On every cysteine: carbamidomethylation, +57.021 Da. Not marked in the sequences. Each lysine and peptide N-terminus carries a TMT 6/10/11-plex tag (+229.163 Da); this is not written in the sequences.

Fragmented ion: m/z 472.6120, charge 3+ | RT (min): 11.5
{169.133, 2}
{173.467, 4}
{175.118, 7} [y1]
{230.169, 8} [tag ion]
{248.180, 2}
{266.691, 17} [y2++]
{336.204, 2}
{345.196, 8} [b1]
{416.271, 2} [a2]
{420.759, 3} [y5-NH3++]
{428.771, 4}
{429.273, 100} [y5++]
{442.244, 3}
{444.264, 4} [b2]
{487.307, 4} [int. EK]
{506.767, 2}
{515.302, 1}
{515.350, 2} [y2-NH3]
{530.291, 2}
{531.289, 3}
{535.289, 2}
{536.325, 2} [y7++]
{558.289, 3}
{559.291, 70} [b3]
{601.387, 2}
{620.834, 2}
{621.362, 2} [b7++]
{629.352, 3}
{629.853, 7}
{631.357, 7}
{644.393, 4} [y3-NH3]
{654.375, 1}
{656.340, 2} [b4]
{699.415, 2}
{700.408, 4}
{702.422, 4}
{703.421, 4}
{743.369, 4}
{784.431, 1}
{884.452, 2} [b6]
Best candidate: DVDPVEKR
Probability: 99%
Modified residues: only the fixed ones; Molecular formula: C56[13C]8H108N14[15N]2O19; Mass error: -3.1 ppm; Cleavages seen: 6 of 7; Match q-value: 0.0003; From protein: Arginase (CTHT_0049080, G0SB67); Protein positions: 244-251

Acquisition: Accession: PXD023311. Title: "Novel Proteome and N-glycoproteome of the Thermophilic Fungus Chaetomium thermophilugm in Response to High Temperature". Sample: Thermochaetoides thermophila. Recorded for this sample: strain: CGMCC 3.17990; material: mycelium; medium: CCM medium; time: 3 days growth; temperature: 30, 50 and 55 °C mixed in one TMT set; fraction: 7. Digestion was done with trypsin. Instrument: Q Exactive Plus, HCD.